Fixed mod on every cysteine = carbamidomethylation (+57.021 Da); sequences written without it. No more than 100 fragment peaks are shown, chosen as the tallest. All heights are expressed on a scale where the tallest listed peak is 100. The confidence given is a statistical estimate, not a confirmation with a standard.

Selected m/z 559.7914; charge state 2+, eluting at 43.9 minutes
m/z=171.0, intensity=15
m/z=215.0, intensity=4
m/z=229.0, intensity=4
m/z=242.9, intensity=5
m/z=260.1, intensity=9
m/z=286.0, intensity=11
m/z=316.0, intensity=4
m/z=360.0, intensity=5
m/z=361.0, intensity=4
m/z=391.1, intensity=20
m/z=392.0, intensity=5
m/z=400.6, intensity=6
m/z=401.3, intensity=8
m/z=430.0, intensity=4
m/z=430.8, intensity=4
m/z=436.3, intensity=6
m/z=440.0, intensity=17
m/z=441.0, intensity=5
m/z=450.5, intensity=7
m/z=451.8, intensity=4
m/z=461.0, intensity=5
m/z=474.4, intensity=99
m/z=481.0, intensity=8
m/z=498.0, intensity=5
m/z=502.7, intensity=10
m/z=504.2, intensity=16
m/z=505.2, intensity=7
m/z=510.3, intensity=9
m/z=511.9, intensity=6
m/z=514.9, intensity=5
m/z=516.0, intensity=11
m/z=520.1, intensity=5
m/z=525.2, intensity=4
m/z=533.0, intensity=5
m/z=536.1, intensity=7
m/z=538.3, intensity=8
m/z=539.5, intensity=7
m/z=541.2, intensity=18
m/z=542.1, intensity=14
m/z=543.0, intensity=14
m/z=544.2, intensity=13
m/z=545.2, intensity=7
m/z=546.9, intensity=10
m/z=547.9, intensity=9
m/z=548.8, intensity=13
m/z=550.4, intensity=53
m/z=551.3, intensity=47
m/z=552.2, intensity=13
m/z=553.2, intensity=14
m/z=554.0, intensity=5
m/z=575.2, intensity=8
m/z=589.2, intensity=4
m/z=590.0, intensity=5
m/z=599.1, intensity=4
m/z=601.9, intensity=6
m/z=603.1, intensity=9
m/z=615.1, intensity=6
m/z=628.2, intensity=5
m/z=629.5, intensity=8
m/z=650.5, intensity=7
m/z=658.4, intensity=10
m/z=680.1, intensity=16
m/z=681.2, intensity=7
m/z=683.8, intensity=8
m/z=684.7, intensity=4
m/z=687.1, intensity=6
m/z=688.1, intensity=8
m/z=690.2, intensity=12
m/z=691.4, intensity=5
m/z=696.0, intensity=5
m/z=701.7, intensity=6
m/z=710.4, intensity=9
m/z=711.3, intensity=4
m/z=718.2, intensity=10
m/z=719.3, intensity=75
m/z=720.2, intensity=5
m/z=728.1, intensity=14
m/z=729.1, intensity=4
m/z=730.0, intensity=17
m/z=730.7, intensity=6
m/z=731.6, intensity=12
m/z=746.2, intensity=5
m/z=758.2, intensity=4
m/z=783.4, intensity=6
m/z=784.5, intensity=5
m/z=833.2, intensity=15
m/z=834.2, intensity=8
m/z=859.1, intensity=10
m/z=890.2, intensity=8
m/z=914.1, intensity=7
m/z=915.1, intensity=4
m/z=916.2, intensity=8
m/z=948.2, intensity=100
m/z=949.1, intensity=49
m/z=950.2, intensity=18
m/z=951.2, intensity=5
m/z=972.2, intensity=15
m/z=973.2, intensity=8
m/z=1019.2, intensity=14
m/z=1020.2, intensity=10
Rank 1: VADDDVIMIK (85%); or VADDDVLMIK (15%)
Mass alone cannot separate the I and L versions.
Mods: none | Molecular formula: C48H83N11O17S | Mass error: -0.6 ppm | Intensity explained: 45% | Observed mass: 1117.568 Da | Order taken from the database: none
Ions assigned (first sequence): 171.0 b2, 242.9 y2-NH3, 260.1 y2, 286.0 b3, 391.1 y3, 392.0 y3 M+1, 474.4 y8 2+, 498.0 b5-H2O, 504.2 y4, 505.2 y4 M+1, 510.3 y9 2+, 516.0 b5, 550.4 precursor-H2O 2+, 603.1 y5, 615.1 b6, 718.2 y6, 728.1 b7, 729.1 b7 M+1, 833.2 y7, 834.2 y7 M+1, 859.1 b8, 948.2 y8, 949.1 y8 M+1, 972.2 b9, 973.2 b9 M+1, 1019.2 y9, 1020.2 y9 M+1

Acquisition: Enzyme used for proteolysis: trypsin. Fragmentation = CID. MS2 resolution: low (0.5 m/z tolerance).